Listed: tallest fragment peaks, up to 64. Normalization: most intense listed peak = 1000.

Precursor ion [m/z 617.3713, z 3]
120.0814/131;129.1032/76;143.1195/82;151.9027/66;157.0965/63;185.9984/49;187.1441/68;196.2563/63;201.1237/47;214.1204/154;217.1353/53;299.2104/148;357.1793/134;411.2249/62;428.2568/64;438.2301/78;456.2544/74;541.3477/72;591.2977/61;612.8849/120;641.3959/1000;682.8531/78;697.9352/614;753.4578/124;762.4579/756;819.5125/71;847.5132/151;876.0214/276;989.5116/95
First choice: VGGLEIGGLAGVILGAAARR
Estimated confidence: 90%
Competing matches: none close
Modified residues: none | Calculated monoisotopic mass: 1849.0898 Da | Precursor error: +1.2 ppm | Explained intensity: 76% | Backbone bonds with an ion: 7 of 19 | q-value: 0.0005 | Source protein: Nicotinate-nucleotide--dimethylbenzimidazole phosphoribosyltransferase (cobT, A0A1M6EZJ1) | Residues whose order the peaks leave open: G8-R20
Assigned peaks: 129.1032 is a2, 157.0965 is b2, 214.1204 is b3, 357.1793 is internal GGLE, 428.2568 is a5, 438.2301 is b5-H2O, 456.2544 is b5, 612.8849 is y13++, 641.3959 is y14++, 697.9352 is y15++, 753.4578 is y16-H2O++, 762.4579 is y16++, 847.5132 is y18++, 876.0214 is y19++

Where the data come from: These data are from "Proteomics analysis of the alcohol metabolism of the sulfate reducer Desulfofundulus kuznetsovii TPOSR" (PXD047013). Derived from Desulfofundulus sp. TPOSR. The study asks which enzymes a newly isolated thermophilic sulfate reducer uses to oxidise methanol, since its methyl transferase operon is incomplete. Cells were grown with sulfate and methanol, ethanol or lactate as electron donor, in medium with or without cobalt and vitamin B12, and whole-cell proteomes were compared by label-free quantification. Enzyme used for proteolysis: trypsin. Acquisition details: instrument Orbitrap Exploris 480, fragmentation HCD.